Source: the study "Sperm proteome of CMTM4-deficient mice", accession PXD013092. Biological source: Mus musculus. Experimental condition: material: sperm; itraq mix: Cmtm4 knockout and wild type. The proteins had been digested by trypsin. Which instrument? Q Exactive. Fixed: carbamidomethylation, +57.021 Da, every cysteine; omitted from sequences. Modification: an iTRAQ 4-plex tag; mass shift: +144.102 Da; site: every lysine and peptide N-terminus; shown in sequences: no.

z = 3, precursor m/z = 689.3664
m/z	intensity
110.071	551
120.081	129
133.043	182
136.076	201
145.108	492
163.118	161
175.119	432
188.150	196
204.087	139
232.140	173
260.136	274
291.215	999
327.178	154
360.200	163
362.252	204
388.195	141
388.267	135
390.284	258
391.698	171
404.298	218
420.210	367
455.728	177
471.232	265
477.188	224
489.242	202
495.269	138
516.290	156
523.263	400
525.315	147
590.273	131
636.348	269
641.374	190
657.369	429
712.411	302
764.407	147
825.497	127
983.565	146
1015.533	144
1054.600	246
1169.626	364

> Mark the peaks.
110.071: H immonium | 120.081: F immonium | 136.076: Y immonium | 145.108: whole tag | 188.150: a1+ | 291.215: y1+ | 327.178: b5++ | 362.252: y2+ | 391.698: b6++ | 420.210: b7++ | 455.728: b8++ | 516.290: b4+ | 525.315: y3+

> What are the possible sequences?
AQTAHEGALNGVTFYAK (high)